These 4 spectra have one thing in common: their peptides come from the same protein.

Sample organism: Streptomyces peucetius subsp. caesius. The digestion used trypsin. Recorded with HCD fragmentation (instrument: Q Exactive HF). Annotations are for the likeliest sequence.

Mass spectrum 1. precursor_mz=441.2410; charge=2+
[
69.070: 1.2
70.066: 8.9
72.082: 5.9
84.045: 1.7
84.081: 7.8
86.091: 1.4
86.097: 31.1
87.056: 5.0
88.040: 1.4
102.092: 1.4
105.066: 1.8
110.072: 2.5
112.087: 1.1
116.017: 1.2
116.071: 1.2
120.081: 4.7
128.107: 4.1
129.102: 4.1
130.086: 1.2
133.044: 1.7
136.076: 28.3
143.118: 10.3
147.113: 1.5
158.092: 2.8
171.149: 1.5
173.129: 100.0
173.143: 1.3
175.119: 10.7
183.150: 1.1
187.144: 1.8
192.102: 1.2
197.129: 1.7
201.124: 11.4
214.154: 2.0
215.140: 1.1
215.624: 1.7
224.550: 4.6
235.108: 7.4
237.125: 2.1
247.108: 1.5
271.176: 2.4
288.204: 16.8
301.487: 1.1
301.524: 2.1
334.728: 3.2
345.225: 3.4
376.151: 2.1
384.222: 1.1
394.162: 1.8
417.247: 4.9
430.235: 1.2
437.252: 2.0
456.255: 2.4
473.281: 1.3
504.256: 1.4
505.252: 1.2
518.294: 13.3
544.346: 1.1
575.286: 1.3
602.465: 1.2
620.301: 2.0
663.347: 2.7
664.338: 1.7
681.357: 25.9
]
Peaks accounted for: E-H2O immonium (84.05); L/I immonium (86.10); R-NH3 immonium (112.09); Y immonium (136.08); y1-NH3 (158.09); a2 (173.13); y1 (175.12); b2 (201.12); y2-NH3 (271.18); y2 (288.20); int YTE-H2O (376.15); int YTE (394.16); y3 (417.25); y4 (518.29); y5-H2O (663.35); y5-NH3 (664.34); y5 (681.36)
Potential peptides:
1. SIYTEIR, 99%

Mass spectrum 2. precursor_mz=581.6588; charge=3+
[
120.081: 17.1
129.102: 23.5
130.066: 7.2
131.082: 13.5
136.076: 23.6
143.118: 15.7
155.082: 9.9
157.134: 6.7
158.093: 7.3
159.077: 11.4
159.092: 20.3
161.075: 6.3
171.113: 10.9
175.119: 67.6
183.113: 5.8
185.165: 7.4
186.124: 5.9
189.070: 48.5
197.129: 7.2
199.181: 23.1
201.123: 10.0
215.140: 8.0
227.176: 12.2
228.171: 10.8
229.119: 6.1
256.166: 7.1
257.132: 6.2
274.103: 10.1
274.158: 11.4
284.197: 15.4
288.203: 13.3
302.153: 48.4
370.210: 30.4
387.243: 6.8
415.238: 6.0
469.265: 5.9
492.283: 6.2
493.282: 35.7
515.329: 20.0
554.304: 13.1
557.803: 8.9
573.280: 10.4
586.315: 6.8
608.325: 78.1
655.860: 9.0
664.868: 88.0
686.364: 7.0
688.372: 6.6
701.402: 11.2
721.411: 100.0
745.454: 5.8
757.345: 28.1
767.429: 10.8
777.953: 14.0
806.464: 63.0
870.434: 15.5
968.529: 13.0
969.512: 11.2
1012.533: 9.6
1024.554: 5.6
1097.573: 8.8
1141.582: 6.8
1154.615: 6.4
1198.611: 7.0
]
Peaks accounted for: int GI-CO (143.12); y1-NH3 (158.09); a2 (161.08); int GI (171.11); y1 (175.12); b2 (189.07); int LT-H2O (197.13); int IL-CO (199.18); int LT (215.14); int IL (227.18); a3 (274.16); int GIL (284.20); y2 (288.20); b3 (302.15); a4 (387.24); b4 (415.24); y10++ (493.28); y5 (515.33); y11++ (557.80); y12++ (608.33); y13-H2O++ (655.86); y13++ (664.87); y14++ (721.41); y15++ (777.95); y16++ (806.46); y10-NH3 (968.53); b10-H2O (1024.55); y11-NH3 (1097.57); y12-NH3 (1198.61)
Potential peptides:
1. MGILLTEGARGEGGILR, 99%

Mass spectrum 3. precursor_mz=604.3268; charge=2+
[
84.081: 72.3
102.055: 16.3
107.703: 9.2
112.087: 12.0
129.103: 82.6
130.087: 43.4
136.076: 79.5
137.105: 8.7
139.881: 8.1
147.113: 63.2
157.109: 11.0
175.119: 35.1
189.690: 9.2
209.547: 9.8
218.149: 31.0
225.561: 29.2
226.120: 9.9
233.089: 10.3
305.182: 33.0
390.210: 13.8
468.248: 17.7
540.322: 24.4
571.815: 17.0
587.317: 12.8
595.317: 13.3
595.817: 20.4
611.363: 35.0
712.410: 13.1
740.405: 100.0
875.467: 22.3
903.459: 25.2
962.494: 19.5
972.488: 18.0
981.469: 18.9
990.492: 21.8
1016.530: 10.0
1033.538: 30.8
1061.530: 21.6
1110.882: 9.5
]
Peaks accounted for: K-NH3 immonium (84.08); E immonium (102.06); R-NH3 immonium (112.09); y1-H2O (129.10); y1-NH3 (130.09); Y immonium (136.08); y1 (147.11); y2 (218.15); y3 (305.18); y4 (468.25); b6 (540.32); prec-H2O++ (595.32); prec-NH3++ (595.82); b7 (611.36); a8 (712.41); b8 (740.41); a9 (875.47); b9 (903.46); y10-H2O (962.49); b10-H2O (972.49); b10 (990.49); y11-H2O (1033.54); b11 (1061.53)
Potential peptides:
1. RAGIAAAEYSAK, 99%

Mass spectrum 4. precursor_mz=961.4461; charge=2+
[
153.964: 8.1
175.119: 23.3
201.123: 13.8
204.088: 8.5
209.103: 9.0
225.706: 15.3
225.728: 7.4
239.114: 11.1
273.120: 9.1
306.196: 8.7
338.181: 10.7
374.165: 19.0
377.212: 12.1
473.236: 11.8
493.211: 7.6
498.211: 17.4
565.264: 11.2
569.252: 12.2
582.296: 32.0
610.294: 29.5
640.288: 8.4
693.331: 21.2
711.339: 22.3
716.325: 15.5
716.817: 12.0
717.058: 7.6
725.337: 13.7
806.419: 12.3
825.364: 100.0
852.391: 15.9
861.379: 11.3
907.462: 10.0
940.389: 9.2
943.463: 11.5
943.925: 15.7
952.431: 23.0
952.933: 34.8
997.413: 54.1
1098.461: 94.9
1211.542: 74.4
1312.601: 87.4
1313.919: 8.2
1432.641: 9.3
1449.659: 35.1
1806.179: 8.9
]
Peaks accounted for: y1 (175.12); b2 (201.12); int AH (209.10); int HT (239.11); int SNA (273.12); y2 (338.18); int TSNA (374.17); b5 (473.24); y3 (498.21); y4 (569.25); a6 (582.30); b6 (610.29); y5 (640.29); b7-H2O (693.33); b7 (711.34); y13-H2O++ (716.33); y13-NH3++ (716.82); y13++ (725.34); b8-H2O (806.42); y7 (825.36); y16-H2O++ (852.39); y16++ (861.38); b9-H2O (907.46); y8 (940.39); prec-H2O++ (952.43); prec-NH3++ (952.93); y9 (997.41); y10 (1098.46); y11 (1211.54); y12 (1312.60); y13-NH3 (1432.64); y13 (1449.66)
Potential peptides:
1. VTSNAHTLTGDGQAAC[+57.0215]YR, 99%

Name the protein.
Succinate dehydrogenase flavoprotein subunit (sdhA, A0ABY6ICP4).

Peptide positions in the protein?
VTSNAHTLTGDGQAACYR (211-228), MGILLTEGARGEGGILR (249-265), SIYTEIR (292-298), RAGIAAAEYSAK (409-420).

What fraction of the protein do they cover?
Residues covered: 54; residues in the protein: 584; coverage: 9%.